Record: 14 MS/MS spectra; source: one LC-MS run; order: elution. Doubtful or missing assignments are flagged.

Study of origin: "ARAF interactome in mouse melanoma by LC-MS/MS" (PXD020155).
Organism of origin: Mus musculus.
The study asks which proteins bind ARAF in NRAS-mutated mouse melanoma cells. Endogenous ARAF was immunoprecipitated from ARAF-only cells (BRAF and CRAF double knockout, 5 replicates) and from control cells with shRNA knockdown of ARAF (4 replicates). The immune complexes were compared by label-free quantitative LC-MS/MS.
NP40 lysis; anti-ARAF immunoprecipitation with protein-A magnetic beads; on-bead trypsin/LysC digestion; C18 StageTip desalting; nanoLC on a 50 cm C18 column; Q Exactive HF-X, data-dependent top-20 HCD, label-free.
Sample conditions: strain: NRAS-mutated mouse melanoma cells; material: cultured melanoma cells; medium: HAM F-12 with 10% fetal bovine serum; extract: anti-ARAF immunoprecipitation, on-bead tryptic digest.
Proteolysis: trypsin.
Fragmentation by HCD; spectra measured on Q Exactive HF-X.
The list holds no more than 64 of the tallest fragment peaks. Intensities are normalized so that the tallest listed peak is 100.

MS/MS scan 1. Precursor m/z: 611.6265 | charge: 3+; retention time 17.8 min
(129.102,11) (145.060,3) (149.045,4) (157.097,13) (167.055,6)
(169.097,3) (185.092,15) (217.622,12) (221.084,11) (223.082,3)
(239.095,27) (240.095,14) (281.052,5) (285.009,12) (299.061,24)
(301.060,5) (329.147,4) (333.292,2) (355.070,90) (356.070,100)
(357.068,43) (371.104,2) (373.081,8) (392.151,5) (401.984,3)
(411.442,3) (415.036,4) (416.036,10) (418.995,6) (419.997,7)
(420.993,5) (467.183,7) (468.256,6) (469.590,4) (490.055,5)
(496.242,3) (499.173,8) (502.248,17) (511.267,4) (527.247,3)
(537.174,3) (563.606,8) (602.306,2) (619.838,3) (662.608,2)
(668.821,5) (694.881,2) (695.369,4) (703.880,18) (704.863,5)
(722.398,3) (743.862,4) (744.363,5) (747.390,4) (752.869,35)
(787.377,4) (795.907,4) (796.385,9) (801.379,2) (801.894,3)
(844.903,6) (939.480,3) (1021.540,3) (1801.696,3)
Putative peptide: GSPSPASVSSGRKS[Phospho]PHSK [uncertain, 60%]; else GSPSPAS[Phospho]VSSGRKSPHSK [outside chance, 15%]; else GSPSPASVS[Phospho]SGRKSPHSK [outside chance, 10%]; else none of these [outside chance, 15%]
The doubt is over which residue is modified.
Matched peaks (top candidate): y14++ 752.869, y14-H3PO4++ 703.880, y1-H2O 129.102, y15++ 796.385, y16+++ 563.606, y4 468.256, y16++ 844.903, y14-NH3++ 744.363, y12++ 668.821, y14-H2O++ 743.862, y15-H3PO4++ 747.390, y16-H3PO4++ 795.907, y15-H2O++ 787.377, b4 329.147, y12-H3PO4++ 619.838, b2 145.060, b12-NH3++ 527.247

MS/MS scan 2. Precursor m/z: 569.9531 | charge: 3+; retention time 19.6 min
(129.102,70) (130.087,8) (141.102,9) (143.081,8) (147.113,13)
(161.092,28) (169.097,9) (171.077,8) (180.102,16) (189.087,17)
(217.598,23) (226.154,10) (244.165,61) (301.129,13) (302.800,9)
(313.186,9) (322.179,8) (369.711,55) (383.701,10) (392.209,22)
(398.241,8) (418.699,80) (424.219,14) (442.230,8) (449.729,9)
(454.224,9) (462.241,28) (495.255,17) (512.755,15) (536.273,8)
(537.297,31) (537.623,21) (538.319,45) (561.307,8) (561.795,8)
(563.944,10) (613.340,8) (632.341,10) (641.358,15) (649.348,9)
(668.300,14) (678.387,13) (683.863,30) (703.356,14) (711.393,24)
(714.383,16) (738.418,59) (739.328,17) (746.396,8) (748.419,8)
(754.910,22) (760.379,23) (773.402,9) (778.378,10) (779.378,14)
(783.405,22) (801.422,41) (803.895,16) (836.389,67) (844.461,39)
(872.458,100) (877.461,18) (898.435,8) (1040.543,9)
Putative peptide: TSQVRAASAPAKES[Phospho]PK [secure, 99%]
Matched peaks: b9 872.458, y7++ 418.699, y1-H2O 129.102, y7 836.389, y2 244.165, y7-H3PO4 738.418, y7-H3PO4++ 369.711, b8 801.422, a9 844.461, precursor-H3PO4+++ 537.297, b14-H3PO4++ 683.863, a2 161.092, y14-H3PO4++ 711.393, y14++ 760.379, y15-H3PO4++ 754.910, b8-H2O++ 392.209, b8-H2O 783.405, b2 189.087, y6 739.328, y15++ 803.895, b7 714.383, y6-H3PO4 641.358, y5 668.300, y1 147.113, y2-H2O 226.154, precursor-H2O+++ 563.944, y8++ 454.224, b11 1040.543, internal AP-CO 141.102, y3-H3PO4 313.186, b13++ 649.348, internal AP 169.097, y4-H3PO4 442.230, b2-H2O 171.077, b6++ 322.179, y1-NH3 130.087, internal AA 143.081

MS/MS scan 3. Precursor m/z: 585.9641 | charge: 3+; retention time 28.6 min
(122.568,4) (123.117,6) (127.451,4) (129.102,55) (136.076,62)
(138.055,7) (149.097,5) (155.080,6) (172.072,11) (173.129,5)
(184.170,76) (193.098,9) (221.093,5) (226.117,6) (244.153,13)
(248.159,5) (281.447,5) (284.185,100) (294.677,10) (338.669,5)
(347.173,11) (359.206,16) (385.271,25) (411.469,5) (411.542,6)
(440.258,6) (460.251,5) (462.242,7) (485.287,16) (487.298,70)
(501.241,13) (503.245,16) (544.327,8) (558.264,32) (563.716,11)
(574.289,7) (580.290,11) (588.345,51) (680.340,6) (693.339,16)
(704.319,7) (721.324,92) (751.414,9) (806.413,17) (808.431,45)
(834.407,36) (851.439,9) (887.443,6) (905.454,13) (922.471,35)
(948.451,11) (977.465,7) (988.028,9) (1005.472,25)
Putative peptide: RQTN[Deamidated]GYLNGYTPSRK [probable, 90%]; else RQ[Deamidated]TNGYLNGYTPSRK [outside chance, 5%]
The doubt is over which residue is modified.
Matched peaks (top candidate): b6 721.324, y4 487.298, imm(Y) 136.076, y1-H2O 129.102, y5 588.345, y7 808.431, b7 834.407, y8 922.471, b5 558.264, b9 1005.472, a7 806.413, b9++ 503.245, y8-NH3 905.454, y4++ 244.153, b4 501.241, b8 948.451, internal NG 172.072, precursor-NH3+++ 580.290, y5++ 294.677, y6 751.414, internal GY-CO 193.098, internal GY 221.093

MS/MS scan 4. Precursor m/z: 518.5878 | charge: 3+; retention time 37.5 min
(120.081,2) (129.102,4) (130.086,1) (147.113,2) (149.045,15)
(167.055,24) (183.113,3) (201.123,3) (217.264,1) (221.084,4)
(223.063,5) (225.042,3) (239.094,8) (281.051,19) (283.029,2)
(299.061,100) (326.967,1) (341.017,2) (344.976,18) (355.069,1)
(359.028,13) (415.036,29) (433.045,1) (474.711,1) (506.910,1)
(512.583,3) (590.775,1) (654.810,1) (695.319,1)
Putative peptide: EVQTNDLKEVVNK with a calcium ion in place of two protons (+37.947 Da); the site is not settled [uncertain, 40%]; else none of these [uncertain, 60%]
Matched peaks: y1-H2O 129.102, precursor-H2O+++ 512.583, a2 201.123, y1 147.113, y11-NH3++ 654.810, y1-NH3 130.086, b8-H2O++ 474.711, b12-H2O++ 695.319, y10-NH3++ 590.775

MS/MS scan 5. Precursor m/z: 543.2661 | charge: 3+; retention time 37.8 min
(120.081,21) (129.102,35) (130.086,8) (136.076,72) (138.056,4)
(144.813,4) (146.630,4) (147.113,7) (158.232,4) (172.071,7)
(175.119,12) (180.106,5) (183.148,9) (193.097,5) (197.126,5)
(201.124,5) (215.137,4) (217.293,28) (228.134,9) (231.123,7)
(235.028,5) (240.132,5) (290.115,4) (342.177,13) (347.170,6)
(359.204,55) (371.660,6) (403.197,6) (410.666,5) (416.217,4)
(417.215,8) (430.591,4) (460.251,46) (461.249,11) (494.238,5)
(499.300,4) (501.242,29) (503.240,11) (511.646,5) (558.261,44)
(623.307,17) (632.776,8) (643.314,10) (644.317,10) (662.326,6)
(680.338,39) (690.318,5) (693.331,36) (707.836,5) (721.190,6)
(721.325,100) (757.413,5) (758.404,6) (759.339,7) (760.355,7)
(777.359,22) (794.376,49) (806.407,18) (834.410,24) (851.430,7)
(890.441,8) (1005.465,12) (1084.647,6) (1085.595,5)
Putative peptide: RQTN[Deamidated]GYLNGYTPSR [probable, 90%]; else RQ[Deamidated]TNGYLNGYTPSR [outside chance, 5%]
The doubt is over which residue is modified.
Matched peaks (top candidate): b6 721.325, imm(Y) 136.076, y3 359.204, y7 794.376, y4 460.251, b5 558.261, y6 680.338, a6 693.331, b4 501.242, b7 834.410, y7-NH3 777.359, y5 623.307, y3-NH3 342.177, b9 1005.465, y1 175.119, b9++ 503.240, internal LN 228.134, y8-NH3 890.441, internal NG 172.071, y6-H2O 662.326, y3++ 180.106, b9-H2O++ 494.238

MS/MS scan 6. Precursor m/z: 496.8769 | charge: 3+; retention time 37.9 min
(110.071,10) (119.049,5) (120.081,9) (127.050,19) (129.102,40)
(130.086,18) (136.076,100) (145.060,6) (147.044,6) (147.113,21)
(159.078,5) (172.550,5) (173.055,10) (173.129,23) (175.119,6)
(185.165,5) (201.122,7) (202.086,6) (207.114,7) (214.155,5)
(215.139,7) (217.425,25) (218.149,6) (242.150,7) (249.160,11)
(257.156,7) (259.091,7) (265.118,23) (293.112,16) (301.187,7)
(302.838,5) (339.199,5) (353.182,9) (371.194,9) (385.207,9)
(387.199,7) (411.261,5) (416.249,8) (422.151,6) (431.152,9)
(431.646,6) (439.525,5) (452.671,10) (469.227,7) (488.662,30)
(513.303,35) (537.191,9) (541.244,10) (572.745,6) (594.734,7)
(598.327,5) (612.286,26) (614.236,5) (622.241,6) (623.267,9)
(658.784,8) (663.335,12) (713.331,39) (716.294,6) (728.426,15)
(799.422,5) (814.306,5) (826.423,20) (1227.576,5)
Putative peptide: GDATVSYEDPPTAK with a calcium ion in place of two protons (+37.947 Da) (unlocalised) [probable, 90%]
Matched peaks: imm(Y) 136.076, y1-H2O 129.102, y5 513.303, y1 147.113, y1-NH3 130.086, b2 173.055, y11++ 623.267, y4 416.249, y12++ 658.784, y5++ 257.156, y2-NH3 201.122, y3-H2O 301.187, y10++ 572.745, a2 145.060, y2 218.149, y13++ 716.294, y12+++ 439.525

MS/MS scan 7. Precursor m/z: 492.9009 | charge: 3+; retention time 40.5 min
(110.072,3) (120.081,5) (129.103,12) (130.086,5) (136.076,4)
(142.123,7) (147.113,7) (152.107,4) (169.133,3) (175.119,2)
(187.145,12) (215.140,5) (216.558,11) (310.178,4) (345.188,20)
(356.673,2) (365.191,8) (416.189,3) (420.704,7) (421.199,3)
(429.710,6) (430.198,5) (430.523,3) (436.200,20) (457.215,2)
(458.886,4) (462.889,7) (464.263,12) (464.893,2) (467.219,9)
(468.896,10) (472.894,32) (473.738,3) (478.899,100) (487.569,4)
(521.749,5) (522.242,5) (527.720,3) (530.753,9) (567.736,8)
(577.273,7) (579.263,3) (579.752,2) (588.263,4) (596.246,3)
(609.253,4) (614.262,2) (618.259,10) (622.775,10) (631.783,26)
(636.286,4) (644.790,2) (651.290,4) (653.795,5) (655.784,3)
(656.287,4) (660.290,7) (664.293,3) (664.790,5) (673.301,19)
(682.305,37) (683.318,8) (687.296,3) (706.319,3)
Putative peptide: LTSDDVKEQIYK and a calcium ion in place of two protons (+37.947 Da), position not fixed by the fragments [probable, 90%]
Matched peaks: y11++ 682.305, y10++ 631.783, y11-H2O++ 673.301, y1-H2O 129.103, a2 187.145, y10-H2O++ 622.775, y8++ 530.753, y1 147.113, b2 215.140, y8-NH3++ 522.242, y8-H2O++ 521.749, y1-NH3 130.086, imm(Y) 136.076, y9++ 588.263, y2 310.178, y9-H2O++ 579.263, b9++ 527.720, y9-NH3++ 579.752

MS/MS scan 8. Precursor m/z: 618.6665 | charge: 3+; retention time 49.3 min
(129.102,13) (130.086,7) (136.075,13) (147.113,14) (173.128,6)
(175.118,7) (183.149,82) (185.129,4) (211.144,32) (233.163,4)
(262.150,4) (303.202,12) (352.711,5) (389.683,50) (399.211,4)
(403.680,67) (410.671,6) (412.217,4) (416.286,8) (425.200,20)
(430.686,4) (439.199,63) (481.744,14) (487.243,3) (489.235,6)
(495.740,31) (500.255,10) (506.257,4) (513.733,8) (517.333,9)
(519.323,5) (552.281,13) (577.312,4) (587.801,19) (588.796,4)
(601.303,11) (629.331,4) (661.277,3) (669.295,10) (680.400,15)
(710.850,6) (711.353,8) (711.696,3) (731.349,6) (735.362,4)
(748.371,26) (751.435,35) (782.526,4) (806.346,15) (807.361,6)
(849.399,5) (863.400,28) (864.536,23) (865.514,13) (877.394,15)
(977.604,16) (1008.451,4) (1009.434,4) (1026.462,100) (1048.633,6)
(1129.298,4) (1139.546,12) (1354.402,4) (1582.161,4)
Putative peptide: N[Ammonia-loss]GQTREHALLAYTLGVK [uncertain, 55%]; else NGQ[Ammonia-loss]TREHALLAYTLGVK [outside chance, 15%]; else none of these [outside chance, 30%]
The doubt is over which residue is modified.
Matched peaks (top candidate): b7++ 403.680, b8++ 439.199, y7 751.435, b9++ 495.740, b11++ 587.801, y9 977.604, b8 877.394, y6 680.400, b7 806.346, y1 147.113, y1-H2O 129.102, imm(Y) 136.075, b10++ 552.281, y3 303.202, b6 669.295, y5 517.333, b13-H2O++ iso1 711.353, y4 416.286, y1-NH3 130.086, b13-H2O++ 710.850, y10 1048.633, a8 849.399, internal AL 185.129, b8-NH3++ 430.686

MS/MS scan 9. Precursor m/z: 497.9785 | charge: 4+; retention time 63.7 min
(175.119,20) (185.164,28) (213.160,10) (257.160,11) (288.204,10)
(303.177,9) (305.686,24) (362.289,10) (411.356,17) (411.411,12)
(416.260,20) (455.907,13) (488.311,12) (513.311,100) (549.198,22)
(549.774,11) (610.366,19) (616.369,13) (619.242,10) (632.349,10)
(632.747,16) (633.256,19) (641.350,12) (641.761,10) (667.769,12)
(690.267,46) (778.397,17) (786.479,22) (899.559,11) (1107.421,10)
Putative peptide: DQEHFSFPAPANPPLQR with a calcium ion in place of two protons (+37.947 Da) (unlocalised) [uncertain, 40%]; else none of these [uncertain, 60%]
Matched peaks: y4 513.311, b12++ 690.267, y5++ 305.686, b9++ 549.198, y3 416.260, y1 175.119, y5 610.366, y4++ 257.160, y2 303.177

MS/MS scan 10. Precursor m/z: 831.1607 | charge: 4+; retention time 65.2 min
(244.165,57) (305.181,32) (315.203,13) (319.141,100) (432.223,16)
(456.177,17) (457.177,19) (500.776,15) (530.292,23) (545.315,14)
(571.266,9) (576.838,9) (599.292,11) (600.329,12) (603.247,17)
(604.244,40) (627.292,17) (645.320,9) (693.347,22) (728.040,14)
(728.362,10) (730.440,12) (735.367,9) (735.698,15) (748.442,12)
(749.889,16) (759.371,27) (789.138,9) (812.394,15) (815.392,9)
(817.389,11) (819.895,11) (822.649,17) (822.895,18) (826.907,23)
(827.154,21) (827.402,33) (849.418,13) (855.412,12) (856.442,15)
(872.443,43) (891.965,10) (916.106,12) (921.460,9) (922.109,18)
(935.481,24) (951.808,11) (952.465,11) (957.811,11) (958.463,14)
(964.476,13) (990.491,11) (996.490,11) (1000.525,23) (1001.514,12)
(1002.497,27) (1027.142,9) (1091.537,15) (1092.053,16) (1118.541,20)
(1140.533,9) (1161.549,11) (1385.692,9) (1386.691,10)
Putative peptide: NGFIQSLKDDPSQSANVLGEAQKLNDSQAPK + a sodium ion in place of a proton (+21.982 Da) (site open) [probable, 90%]
Matched peaks: b3 319.141, y2 244.165, y8 872.443, precursor-NH3++++ iso2 827.402, y7 759.371, y18++ 935.481, y5 530.292, precursor-NH3++++ 826.907, y9 1000.525, y13++ 693.347, precursor-NH3++++ iso1 827.154, y14++ 749.889, b4 432.223, y16++ 856.442, y9++ 500.776, y21++ 1091.537, y21+++ 728.040, y3 315.203, y11++ 600.329, y8-NH3 855.412, b23+++ 817.389, b22++ 1161.549, y13 iso1 1386.691, y17++ 891.965, y26+++ 921.460, b10 1140.533, y13 1385.692, y6 645.320

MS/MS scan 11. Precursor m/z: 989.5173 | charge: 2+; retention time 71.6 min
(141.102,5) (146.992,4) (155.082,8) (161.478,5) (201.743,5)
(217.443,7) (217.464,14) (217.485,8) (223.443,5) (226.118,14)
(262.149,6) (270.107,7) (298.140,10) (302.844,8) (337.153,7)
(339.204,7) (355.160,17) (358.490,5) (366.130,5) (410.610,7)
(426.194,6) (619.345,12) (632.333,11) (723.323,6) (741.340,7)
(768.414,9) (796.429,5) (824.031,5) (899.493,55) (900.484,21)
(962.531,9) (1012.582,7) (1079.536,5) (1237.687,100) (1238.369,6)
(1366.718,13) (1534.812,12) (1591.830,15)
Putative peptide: EASVGPAQ[Deamidated]PQLPAVLQESR [probable, 90%]
Matched peaks: y11 1237.687, y8 899.493, internal Q[Deamidated]PQ 355.160, y15 1591.830, internal PQ 226.118, y12 1366.718, y14 1534.812, y11++ 619.345, y5 632.333, internal PAQ[Deamidated] 298.140, internal GP 155.082, internal PQL 339.204, b8 741.340, b3-H2O 270.107, y9 1012.582, b8-H2O 723.323, y2 262.149, b5-H2O 426.194, b11 1079.536, y15++ 796.429

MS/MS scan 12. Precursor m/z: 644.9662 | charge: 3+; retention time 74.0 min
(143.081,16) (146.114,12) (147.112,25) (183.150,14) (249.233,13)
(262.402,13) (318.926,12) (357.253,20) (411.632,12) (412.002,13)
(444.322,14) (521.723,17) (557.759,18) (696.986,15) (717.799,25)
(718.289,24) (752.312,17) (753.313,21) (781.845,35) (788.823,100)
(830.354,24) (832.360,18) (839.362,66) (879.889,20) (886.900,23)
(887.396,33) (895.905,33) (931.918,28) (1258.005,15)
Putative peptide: AAIDWFDGKEFSGNPIK plus a calcium ion in place of two protons (+37.947 Da), site not determined [uncertain, 40%]; else none of these [uncertain, 60%]
Matched peaks: b14++ 788.823, y14++ 839.362, y13++ 781.845, y15++ 895.905, y15-NH3++ 887.396, y1 147.112, y14-H2O++ 830.354, y15-H2O++ 886.900, y3 357.253, y10++ 557.759, b2 143.081

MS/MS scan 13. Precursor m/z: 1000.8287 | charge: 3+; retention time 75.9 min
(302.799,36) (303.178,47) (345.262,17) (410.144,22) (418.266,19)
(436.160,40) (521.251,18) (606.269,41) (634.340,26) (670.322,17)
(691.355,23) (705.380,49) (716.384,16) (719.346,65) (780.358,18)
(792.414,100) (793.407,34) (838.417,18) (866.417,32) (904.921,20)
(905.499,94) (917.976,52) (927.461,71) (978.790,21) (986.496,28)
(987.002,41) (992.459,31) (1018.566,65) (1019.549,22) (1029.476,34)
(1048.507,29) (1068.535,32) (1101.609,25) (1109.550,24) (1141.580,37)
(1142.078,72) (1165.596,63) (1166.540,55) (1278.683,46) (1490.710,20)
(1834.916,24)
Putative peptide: AVGAC[Trioxidation]RIFYHPETTQLM[Oxidation]ILSASEATVK [favoured, 80%]; else none of these [outside chance, 20%]
Matched peaks: y8 792.414, y9 905.499, y20++ iso1 1142.078, b7 719.346, y10 1018.566, y11 1165.596, b10 1166.540, y17++ 917.976, y7 705.380, y12 1278.683, y18++ iso1 987.002, b6 606.269, internal GAC[Trioxidation]R 436.160, y20++ 1141.580, b9 1029.476, b8 866.417, b18++ 1048.507, y18++ 986.496, y6 634.340, y11-CH4SO 1101.609, y17 1834.916, a7 691.355, y4 418.266, a8 838.417

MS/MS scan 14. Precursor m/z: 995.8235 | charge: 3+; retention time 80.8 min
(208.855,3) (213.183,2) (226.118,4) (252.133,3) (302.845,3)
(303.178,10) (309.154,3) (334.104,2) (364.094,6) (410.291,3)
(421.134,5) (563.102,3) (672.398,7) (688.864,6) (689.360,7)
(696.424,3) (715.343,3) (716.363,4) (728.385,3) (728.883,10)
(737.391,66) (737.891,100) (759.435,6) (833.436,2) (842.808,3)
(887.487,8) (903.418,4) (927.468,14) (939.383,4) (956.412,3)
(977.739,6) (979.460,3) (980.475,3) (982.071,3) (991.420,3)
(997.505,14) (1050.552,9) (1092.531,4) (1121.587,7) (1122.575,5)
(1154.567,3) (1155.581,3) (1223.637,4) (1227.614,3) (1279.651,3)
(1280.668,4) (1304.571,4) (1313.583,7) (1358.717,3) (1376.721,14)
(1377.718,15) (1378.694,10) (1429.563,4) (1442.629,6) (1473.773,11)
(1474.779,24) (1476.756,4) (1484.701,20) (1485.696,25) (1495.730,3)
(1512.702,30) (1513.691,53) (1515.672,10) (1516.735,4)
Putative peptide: SW[Dioxidation]DIFFRNTNAGAPPGTAYQSPLSLSR [uncertain, 40%]; else none of these [uncertain, 60%]
Matched peaks: y14++ iso1 737.891, y14++ 737.391, b13 1512.702, y13 iso1 1377.718, y13 1376.721, y14 1473.773, y14-NH3++ 728.883, y9 1050.552, y8 887.487, y13++ iso1 689.360, y6 672.398, b10 1313.583, y10 1121.587, y7 759.435, y13++ 688.864, b3 421.134, internal GAP 226.118, y13-H2O 1358.717, y12 1279.651, y14-H2O++ 728.385, internal PPG 252.133